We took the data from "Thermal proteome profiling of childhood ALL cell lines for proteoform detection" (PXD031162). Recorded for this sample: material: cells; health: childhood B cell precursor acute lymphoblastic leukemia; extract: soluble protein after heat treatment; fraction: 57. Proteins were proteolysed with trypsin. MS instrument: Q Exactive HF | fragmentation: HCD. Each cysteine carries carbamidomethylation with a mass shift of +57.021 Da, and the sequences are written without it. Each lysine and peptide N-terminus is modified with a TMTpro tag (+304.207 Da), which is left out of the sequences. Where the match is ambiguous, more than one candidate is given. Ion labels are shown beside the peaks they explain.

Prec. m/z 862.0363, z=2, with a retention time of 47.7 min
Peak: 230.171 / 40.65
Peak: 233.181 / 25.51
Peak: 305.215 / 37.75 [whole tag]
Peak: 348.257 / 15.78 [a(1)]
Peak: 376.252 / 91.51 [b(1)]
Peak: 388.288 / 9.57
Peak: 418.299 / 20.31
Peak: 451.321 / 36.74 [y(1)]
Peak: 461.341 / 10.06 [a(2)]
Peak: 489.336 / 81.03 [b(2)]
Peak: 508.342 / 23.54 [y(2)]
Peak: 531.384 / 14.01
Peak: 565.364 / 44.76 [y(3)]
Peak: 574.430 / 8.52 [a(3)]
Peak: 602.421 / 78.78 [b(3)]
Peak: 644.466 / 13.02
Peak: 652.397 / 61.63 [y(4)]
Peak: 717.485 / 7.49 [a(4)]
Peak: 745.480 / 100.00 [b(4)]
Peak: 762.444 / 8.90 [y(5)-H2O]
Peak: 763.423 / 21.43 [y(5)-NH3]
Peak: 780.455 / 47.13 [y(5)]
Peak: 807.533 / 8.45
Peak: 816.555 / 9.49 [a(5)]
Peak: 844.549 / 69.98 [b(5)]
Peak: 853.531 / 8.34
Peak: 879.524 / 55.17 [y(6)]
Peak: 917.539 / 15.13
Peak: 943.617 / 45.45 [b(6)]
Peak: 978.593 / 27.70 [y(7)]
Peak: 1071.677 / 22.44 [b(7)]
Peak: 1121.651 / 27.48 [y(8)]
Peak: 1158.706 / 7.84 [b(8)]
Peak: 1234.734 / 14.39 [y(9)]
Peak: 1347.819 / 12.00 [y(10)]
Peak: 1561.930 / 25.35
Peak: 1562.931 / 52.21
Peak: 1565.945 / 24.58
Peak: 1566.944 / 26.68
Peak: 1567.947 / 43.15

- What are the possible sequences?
  ALLE[+14.0157]VVQSGGK [90%]